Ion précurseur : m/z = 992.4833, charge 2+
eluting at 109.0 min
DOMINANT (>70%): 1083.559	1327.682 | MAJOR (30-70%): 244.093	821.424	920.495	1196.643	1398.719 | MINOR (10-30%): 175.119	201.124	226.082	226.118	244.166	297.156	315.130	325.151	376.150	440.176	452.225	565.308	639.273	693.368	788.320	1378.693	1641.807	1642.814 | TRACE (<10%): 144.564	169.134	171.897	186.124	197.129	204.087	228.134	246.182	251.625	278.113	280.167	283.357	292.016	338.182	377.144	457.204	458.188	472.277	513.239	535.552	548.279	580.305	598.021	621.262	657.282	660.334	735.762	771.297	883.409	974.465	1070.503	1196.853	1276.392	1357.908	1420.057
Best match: ENVDQAMIYVQQINYR, probability 99%
Modified residues: none; Calculated mass: 1982.9520 Da; Precursor mass error: +0.0 ppm; Explained intensity: 73%; Cleavages seen: 14 of 15; Precursor neutral mass: 1982.952 Da
Matched peaks: 1083.559 = y8, 1327.682 = y10, 1196.643 = y9, 821.424 = y6, 920.495 = y7, 1398.719 = y11, 244.093 = b2, 693.368 = y5, 226.082 = b2-H2O, 452.225 = y3, 639.273 = b6-H2O, 1642.814 = y13 isotope, 565.308 = y4, 325.151 = b3-H2O, 315.130 = int DQA, 1641.807 = y13, 440.176 = b4-H2O, 175.119 = y1, 788.320 = b7, 657.282 = b6, 338.182 = y2, 458.188 = b4, 457.204 = int NVDQ, 278.113 = int NY, 228.134 = int VQ, 771.297 = b7-NH3, 548.279 = y4-NH3

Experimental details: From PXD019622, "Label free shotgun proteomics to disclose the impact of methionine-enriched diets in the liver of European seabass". The sample material stems from Dicentrarchus labrax. Sample conditions: material: liver; time: 85 days of feeding. The peptides result from digestion with trypsin. Run on Q Exactive.